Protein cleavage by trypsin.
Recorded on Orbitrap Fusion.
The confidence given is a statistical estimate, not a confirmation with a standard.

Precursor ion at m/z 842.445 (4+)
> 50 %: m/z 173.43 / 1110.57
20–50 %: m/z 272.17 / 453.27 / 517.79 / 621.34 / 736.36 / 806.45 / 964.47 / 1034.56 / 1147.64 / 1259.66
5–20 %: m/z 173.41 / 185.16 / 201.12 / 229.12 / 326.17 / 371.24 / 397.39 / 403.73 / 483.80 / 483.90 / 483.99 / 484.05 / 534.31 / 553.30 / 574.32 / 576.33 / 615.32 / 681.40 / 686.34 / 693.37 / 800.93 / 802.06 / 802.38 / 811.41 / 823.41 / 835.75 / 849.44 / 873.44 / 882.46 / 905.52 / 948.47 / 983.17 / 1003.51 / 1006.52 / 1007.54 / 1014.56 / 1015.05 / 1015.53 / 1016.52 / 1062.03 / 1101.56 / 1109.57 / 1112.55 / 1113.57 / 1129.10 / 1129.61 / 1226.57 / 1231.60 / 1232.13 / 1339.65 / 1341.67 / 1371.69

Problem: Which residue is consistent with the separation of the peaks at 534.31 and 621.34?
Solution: A gap of 87.03 fits serine (S), residue mass 87.03.

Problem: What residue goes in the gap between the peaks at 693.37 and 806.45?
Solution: The gap comes to 113.08. The residue that fits is leucine or isoleucine (L/I), residue mass 113.08.

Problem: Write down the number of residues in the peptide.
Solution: It has 30 residues.

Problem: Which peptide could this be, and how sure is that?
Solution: EGRPGPVLVELPLDVQKAELDFDIDSYVPR, confident, 99%

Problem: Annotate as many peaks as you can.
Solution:
mz,ion
201.12,int(VE-CO)
229.12,int(VE)
272.17,y2
326.17,int(PLD)
371.24,y3
403.73,b8 2+
453.27,b9 2+
517.79,b10 2+
534.31,y4
553.30,int(PLDVQ)
574.32,b11 2+
621.34,y5
693.37,b7
736.36,y6
806.45,b8
849.44,y7
905.52,b9
964.47,y8
1014.56,b19 2+
1034.56,b10
1062.03,y18 2+
1101.56,y19-H2O 2+
1110.57,y19 2+
1147.64,b11
1226.57,y10
1231.60,y21 2+
1259.66,b23 2+
1339.65,y11